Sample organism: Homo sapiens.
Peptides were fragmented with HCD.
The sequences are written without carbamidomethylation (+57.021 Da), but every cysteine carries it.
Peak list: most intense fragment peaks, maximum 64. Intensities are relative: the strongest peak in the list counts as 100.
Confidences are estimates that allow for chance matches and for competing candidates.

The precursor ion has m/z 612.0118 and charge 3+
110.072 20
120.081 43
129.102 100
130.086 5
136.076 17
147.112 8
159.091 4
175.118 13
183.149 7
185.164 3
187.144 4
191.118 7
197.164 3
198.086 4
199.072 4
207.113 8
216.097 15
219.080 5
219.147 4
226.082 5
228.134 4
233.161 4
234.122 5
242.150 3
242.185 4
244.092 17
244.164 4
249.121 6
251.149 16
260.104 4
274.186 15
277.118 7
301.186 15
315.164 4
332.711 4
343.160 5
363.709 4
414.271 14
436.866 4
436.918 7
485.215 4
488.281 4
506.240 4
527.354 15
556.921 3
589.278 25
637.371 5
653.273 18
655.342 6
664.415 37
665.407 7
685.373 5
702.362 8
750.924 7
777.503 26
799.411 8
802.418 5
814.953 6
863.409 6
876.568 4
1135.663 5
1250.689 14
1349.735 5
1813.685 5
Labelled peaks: 110.072 = immonium H | 129.102 = y1-H2O | 130.086 = y1-NH3 | 147.112 = y1 | 242.185 = b2 | 244.164 = y2 | 301.186 = y3 | 332.711 = y6++ | 343.160 = NEV internal | 414.271 = y4 | 527.354 = y5 | 664.415 = y6 | 702.362 = b12-NH3++ | 777.503 = y7 | 876.568 = y8 | 1135.663 = y10 | 1250.689 = y11
Best hit: IKNEVDMQVLHLLGPK
Probability: 99%
Close rivals: none in contention
PTMs: none; Theoretical neutral mass: 1833.0182 Da; Precursor error: -2.5 ppm; Backbone bonds with an ion: 11 of 15; Protein match: Glutamine--tRNA ligase (QARS1, P47897); Species: Homo sapiens; Measured neutral mass: 1833.014 Da